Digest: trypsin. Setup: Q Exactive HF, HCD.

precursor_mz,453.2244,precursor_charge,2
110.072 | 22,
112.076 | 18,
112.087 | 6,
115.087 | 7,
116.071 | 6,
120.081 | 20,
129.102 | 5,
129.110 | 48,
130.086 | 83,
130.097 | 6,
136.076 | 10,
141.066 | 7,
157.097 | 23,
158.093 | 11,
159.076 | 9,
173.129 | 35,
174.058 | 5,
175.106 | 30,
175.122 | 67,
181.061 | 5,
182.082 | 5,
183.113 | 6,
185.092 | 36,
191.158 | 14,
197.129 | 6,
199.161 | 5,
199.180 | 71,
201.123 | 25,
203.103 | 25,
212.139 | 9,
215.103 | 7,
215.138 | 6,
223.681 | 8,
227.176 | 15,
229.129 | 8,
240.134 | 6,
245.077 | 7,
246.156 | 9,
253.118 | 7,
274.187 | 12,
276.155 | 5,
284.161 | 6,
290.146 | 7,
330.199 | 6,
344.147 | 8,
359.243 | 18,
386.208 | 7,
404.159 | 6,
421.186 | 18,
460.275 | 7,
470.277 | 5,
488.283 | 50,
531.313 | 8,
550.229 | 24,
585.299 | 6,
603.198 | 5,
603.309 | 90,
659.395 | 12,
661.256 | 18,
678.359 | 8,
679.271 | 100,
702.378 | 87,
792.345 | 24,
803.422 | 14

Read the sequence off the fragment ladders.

Taking the precursor at m/z 453.2244 with its charge of 2+, we get a neutral mass of 904.434 Da.

Reading the y ions from the C-terminus, with water plus a proton (19.018) as the start:
y1 175.122: +156.104 = R
y2 290.146: +115.024 = D
y3 421.186: +131.040 = M
y4 550.229: +129.043 = E
y5 679.271: +129.042 = E
From the last y ion up to MH+: 226.17 = a mass that would fit L/I + L/I

The steps fix (226.17 Da)EEMDR, where a mass stands for residues that they leave open.

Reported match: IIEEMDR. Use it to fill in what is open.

226.17: II, 226.168 by calculation
Whole peptide: calculated 904.432 Da, measured 904.434.

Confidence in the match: near certain, 99%
Annotated peaks: 175.122 = y1 | 290.146 = y2 | 421.186 = y3 | 550.229 = y4 | 679.271 = y5 | 227.176 = b2 | 158.093 = y1-NH3 | 404.159 = y3-NH3 | 661.256 = y5-H2O | 199.180 = a2 | 112.087 = immonium R-NH3